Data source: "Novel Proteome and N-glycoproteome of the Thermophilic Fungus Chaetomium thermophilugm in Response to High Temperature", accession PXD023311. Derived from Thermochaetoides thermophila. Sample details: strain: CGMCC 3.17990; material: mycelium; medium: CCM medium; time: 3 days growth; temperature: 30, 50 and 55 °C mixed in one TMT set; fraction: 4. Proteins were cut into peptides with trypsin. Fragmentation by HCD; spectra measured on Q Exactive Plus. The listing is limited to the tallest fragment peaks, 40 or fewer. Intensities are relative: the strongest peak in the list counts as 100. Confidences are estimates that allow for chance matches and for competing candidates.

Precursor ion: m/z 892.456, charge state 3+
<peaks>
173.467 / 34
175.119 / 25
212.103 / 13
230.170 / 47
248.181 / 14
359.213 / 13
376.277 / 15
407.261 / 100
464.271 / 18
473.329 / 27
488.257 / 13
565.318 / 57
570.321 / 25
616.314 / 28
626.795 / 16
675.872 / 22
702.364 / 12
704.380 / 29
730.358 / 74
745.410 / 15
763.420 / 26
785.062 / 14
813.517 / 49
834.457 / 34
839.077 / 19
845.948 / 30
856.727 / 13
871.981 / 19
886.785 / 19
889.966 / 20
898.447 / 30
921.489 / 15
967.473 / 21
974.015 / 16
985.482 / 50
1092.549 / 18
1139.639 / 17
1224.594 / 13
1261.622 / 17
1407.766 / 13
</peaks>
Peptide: (tmt)-EEQNPASPWGPNPNDPSRPK(tmt)
How sure: almost certain, 99%
Calculated mass: 2674.3505 Da | Matched intensity: 62% | Protein: RNA-binding protein VTS1 (CTHT_0027430, G0S749) | Protein positions: 266-285 | Organism: Chaetomium thermophilum
Peak labels: [(212.103, "int NP"), (230.170, "tag ion"), (359.213, "b1"), (376.277, "y1"), (407.261, "y5^2"), (473.329, "y2"), (488.257, "b2"), (570.321, "y8^2"), (616.314, "b3"), (675.872, "y10^2"), (702.364, "a4"), (704.380, "y11^2"), (730.358, "b4"), (813.517, "y5"), (845.948, "y13^2"), (886.785, "precursor-17^3"), (898.447, "b6"), (967.473, "b7-18"), (985.482, "b7"), (1139.639, "y8"), (1407.766, "y11")]